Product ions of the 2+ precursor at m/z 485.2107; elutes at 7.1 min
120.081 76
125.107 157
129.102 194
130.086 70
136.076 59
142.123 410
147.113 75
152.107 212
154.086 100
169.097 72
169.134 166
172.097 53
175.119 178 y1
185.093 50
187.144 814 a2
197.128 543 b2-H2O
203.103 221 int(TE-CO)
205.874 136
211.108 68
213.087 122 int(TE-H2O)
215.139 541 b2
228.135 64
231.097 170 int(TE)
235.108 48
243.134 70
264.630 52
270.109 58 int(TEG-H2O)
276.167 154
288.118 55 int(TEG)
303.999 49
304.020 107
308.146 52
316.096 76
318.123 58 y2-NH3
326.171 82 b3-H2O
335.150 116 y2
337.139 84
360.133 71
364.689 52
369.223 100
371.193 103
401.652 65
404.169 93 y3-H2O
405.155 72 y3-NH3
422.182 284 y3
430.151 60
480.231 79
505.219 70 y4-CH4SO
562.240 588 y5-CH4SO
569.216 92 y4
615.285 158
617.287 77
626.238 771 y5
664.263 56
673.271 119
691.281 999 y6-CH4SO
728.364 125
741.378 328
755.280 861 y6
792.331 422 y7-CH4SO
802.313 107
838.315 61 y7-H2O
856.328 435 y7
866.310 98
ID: LTEGM(ox)SC(cam)R [99%]
Molecular formula: C36H64N12O15S2
Monoisotopic mass: 968.4056 Da
Precursor error: +1.3 ppm
Matched intensity: 64%
Bonds covered: 7 of 7
Source protein: ATPase family AAA domain-containing protein 3C (ATAD3C, Q5T2N8)
Residues: 346-353
Residues the ladder does not order: none

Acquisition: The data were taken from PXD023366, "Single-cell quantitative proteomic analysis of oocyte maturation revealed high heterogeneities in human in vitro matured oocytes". Sample from Homo sapiens. Peptides were produced with trypsin as the protease. Acquired on Q Exactive HF with HCD.